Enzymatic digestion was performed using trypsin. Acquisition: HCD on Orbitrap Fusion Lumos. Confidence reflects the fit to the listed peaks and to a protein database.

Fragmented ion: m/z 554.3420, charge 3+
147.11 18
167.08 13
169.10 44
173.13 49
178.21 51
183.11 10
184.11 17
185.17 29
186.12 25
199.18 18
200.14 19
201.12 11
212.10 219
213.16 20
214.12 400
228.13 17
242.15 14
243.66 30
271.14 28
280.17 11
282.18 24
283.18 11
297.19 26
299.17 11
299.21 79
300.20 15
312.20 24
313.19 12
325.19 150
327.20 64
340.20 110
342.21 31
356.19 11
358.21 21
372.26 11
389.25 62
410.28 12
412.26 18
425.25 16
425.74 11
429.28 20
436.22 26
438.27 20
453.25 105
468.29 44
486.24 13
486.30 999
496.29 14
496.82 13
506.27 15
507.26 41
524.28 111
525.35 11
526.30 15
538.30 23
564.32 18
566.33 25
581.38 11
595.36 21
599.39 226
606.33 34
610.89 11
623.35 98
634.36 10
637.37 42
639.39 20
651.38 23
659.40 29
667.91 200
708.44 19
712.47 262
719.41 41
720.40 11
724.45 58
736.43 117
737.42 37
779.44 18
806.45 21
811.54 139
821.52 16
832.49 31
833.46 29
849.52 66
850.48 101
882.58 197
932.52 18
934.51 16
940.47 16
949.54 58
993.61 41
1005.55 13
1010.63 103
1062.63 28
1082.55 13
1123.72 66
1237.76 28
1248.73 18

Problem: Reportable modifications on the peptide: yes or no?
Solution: Yes. Modification list: a diglycine remnant of ubiquitin on K14.

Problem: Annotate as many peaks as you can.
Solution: 147.11 is y1+; 184.11 is internal PN-CO; 185.17 is internal VL-CO; 186.12 is a3+; 200.14 is internal NI-CO; 212.10 is internal PN; 213.16 is internal VL; 214.12 is b3+; 228.13 is internal NI; 242.15 is internal IQ; 243.66 is y3++; 299.17 is internal QAV; 299.21 is a4+; 312.20 is internal PK(gg)-CO; 313.19 is internal IQA; 325.19 is internal LPN; 327.20 is b4+; 340.20 is internal PK(gg); 356.19 is internal NIQ; 389.25 is y2+; 412.26 is internal IQAV; 438.27 is internal LPNI; 453.25 is internal PNIQ; 468.29 is y3-H2O+; 486.30 is y3+; 524.28 is internal PNIQA; 538.30 is b6+; 581.38 is y4-H2O+; 599.39 is y4+; 623.35 is internal PNIQAV; 634.36 is b7-NH3+; 651.38 is b7+; 659.40 is y11-NH3++; 667.91 is y11++; 712.47 is y5+; 724.45 is y12++; 779.44 is b8+; 811.54 is y6+; 850.48 is b9+; 882.58 is y7+; 932.52 is b10-NH3+; 949.54 is b10+; 993.61 is y8-NH3+; 1010.63 is y8+; 1062.63 is b11+; 1123.72 is y9+; 1237.76 is y10+

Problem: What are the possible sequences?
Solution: GGVLPNIQAVLLPK(gg)K
Chance of being right: 0.98

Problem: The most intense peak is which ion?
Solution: m/z 486.30: y3+, the last 3 residues (PKK), charge 1+.

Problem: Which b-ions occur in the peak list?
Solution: b3, b4, b6, b7, b8, b9, b10 and b11.